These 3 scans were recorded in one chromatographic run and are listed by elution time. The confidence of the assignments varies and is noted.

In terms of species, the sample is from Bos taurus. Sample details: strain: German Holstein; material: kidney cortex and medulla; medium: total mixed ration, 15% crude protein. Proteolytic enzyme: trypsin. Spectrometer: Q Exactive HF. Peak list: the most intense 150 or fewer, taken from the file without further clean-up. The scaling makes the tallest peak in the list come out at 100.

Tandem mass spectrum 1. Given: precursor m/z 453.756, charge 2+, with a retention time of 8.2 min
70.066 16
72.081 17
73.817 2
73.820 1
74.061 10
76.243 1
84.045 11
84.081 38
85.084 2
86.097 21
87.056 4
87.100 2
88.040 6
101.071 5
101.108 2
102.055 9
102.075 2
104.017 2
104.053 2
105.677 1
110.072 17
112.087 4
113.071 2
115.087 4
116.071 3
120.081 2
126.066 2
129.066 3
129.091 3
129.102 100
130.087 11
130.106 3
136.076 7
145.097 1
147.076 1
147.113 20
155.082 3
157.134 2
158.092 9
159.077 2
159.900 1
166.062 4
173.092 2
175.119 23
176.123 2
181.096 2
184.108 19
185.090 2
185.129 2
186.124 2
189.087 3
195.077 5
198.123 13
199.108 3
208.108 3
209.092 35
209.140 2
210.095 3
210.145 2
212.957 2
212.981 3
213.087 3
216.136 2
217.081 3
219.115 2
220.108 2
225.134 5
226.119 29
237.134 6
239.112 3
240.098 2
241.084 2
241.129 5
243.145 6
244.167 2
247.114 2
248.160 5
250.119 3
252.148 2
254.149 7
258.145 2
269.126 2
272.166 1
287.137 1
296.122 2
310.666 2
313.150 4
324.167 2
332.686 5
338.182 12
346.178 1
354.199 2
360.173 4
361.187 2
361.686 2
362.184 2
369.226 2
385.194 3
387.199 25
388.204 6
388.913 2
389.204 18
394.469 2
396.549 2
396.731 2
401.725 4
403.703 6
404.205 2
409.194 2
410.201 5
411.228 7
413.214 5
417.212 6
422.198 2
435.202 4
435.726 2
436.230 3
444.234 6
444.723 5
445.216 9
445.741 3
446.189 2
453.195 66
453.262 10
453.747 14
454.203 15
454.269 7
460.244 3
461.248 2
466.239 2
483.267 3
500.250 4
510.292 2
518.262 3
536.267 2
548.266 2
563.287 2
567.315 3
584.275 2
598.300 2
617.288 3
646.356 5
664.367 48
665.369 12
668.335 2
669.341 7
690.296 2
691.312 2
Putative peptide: NKPGVYTK, probability 0.99
Fragment matches:
70.066  imm(P)
72.081  imm(V)
74.061  imm(T)
84.081  imm(K-NH3)
85.084  imm(K-NH3) M+1
87.056  a1
101.108  imm(K)
129.102  y1-H2O
130.087  y1-NH3
130.106  y1-H2O M+1
136.076  imm(Y)
147.113  y1
225.134  b2-H2O
226.119  b2-NH3
243.145  b2
248.160  y2
254.149  PGV internal
332.686  y6 2+
396.731  y7 2+
411.228  y3
417.212  PGVY internal
510.292  y4
518.262  PGVYT internal
567.315  y5
646.356  y6-H2O
664.367  y6
665.369  y6 M+1

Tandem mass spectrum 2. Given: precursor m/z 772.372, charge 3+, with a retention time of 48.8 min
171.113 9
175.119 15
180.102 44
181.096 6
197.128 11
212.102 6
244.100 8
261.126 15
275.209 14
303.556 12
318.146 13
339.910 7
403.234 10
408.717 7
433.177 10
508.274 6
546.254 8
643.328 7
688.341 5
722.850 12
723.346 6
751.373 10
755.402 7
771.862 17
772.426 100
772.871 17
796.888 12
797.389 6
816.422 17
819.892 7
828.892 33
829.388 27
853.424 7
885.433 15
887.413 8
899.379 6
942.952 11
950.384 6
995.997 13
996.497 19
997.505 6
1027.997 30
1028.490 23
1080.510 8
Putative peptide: IM(ox)GLDLPDGGHLTHGFM(ox)TDKK, probability 0.90
Fragment matches:
197.128  b2-CH4SO
261.126  b2
275.209  y2
318.146  b3
433.177  M(ox)GLD internal
546.254  b5
722.850  y13 2+
723.346  y13 2+ M+1
796.888  y15-CH4SO 2+
797.389  y15-CH4SO 2+ M+1
819.892  y15-H2O 2+
828.892  y15 2+
829.388  y15 2+ M+1
885.433  y16 2+
942.952  y17 2+
995.997  y19-CH4SO 2+
996.497  y19-CH4SO 2+ M+1
1027.997  y19 2+
1028.490  y19 2+ M+1
1080.510  y9

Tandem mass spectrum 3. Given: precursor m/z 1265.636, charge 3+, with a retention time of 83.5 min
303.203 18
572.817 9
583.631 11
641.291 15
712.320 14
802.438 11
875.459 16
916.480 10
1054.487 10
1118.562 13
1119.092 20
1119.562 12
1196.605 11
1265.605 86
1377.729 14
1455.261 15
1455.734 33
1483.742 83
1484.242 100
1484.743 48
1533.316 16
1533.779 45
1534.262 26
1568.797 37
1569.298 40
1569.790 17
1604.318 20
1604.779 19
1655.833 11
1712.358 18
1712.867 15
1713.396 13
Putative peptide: GTGGVDTAAVGGVFDVSNADRLGFSEVELVQMVVDGVK, probability 0.60
Fragment matches:
303.203  y3
641.291  b8-H2O
712.320  b9-H2O
875.459  y8
916.480  y17-NH3 2+
1196.605  y22 2+
1455.261  y27 2+
1483.742  y28 2+
1484.242  y28 2+ M+1
1484.743  y28 2+ M+2
1568.797  y30 2+
1569.298  y30 2+ M+1
1569.790  y30 2+ M+2
1604.318  y31 2+
1604.779  b18
1712.358  y33 2+
1712.867  y33 2+ M+1